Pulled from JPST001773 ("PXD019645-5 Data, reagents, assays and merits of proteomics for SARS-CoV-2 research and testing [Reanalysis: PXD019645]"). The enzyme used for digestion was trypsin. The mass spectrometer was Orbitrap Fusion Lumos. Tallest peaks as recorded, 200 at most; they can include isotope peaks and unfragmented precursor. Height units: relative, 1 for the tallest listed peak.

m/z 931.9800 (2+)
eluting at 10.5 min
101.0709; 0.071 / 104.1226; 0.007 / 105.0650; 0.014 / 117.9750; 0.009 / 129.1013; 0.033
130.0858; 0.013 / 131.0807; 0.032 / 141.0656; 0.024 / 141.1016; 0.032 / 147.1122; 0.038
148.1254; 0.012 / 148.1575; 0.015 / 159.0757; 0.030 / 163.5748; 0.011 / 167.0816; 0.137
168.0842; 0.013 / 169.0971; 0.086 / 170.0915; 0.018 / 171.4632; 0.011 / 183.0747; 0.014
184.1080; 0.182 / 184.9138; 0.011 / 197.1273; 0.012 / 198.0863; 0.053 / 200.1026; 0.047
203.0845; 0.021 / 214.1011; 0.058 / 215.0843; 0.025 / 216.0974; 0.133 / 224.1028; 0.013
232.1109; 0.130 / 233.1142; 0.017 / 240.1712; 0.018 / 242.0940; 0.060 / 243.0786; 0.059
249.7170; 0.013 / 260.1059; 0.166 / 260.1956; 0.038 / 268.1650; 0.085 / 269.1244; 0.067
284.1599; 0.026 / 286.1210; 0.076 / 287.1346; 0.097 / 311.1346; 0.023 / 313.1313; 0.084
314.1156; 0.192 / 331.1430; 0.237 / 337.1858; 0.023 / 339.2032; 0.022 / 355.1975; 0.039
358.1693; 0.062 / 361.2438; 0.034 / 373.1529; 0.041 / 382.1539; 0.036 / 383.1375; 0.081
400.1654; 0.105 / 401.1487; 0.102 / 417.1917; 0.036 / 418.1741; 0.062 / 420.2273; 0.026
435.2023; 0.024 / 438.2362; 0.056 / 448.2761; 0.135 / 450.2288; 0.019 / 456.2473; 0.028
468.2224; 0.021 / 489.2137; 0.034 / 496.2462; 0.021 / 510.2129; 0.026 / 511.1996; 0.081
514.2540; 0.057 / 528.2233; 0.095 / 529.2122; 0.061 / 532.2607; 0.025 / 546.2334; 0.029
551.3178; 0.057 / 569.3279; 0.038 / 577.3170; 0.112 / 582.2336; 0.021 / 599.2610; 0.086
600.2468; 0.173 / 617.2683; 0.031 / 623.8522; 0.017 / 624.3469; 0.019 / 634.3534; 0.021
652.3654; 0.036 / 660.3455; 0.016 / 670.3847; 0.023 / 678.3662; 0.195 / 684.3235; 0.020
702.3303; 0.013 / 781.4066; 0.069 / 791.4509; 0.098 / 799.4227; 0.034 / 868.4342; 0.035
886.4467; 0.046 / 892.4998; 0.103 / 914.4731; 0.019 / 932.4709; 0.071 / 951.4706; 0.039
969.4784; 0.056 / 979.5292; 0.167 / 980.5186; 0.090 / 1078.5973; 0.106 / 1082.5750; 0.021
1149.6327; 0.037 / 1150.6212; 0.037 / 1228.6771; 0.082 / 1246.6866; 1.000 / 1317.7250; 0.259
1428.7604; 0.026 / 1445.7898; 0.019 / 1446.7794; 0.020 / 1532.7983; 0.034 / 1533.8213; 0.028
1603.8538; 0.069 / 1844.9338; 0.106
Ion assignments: 147.1122 y1, 260.1956 y2, 361.2438 y3, 448.2761 y4, 577.3170 y5, 678.3662 y6, 791.4509 y7, 892.4998 y8, 979.5292 y9, 1078.5973 y10, 1149.6327 y11, 1246.6866 y12, 623.8522 y12^2, 1317.7250 y13, 1445.7898 y14, 1603.8538 y16, 260.1059 b2, 331.1430 b3, 418.1741 b4, 546.2334 b5, 617.2683 b6, 129.1013 y1-18, 130.0858 y1-17, 1228.6771 y12-18, 1428.7604 y14-17, 242.0940 b2-18, 243.0786 b2-17, 313.1313 b3-18, 314.1156 b3-17, 400.1654 b4-18, 401.1487 b4-17, 528.2233 b5-18, 529.2122 b5-17, 599.2610 b6-18, 600.2468 b6-17, 101.0709 a1, 232.1109 a2, 131.0807 int. AS-28, 141.0656 int. AS-18, 141.1016 int. AP-28, 159.0757 int. AS, 169.0971 int. AP, 198.0863 int. SQ-18, 200.1026 int. QA, 203.0845 int. MA, 216.0974 int. SQ, 268.1650 int. PAV, 269.1244 int. ASQ-18, 287.1346 int. ASQ, 339.2032 int. APAV, 355.1975 int. PAVS, 358.1693 int. ASQA, 456.2473 int. PAVST, 569.3279 int. PAVSTL, 233.1142 a2 M+1
Peptide matches:
* QMASQAPAVSTLTESTLK - firm
Modifications: none | Formula: C78H135N21O29S | Calculated mass: 1861.9455 Da | Precursor mass error: -0.0 ppm | Explained intensity: 70% | Backbone bonds with an ion: 16 of 17 | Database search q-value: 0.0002 | Neutral mass: 1861.945 Da